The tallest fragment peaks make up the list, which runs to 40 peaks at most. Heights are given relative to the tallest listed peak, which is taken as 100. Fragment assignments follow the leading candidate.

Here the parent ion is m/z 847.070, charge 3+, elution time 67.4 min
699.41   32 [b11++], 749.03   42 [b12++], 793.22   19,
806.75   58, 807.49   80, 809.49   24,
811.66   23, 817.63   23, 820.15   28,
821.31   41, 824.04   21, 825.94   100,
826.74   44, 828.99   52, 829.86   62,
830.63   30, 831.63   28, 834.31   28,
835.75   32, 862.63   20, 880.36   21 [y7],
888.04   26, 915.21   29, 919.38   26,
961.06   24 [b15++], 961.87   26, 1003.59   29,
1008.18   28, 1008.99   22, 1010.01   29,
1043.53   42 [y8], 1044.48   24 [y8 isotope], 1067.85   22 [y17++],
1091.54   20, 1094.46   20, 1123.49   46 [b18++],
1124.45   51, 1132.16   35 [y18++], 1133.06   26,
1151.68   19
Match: YIEDM[Oxidation]INHHLDVYNFPLDFK, 85% / none of these, 15%
PTMs: oxidation on M5; Theoretical neutral mass: 2538.1889 Da; Bonds covered: 7 of 19; Order not shown by the fragments: Y1-I2, D4-D11, N14-F15, P16-D18, F19-K20

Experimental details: Proteins were proteolysed with trypsin. Fragmentation was carried out by CID. Expect fragment mass errors of up to 0.5 m/z.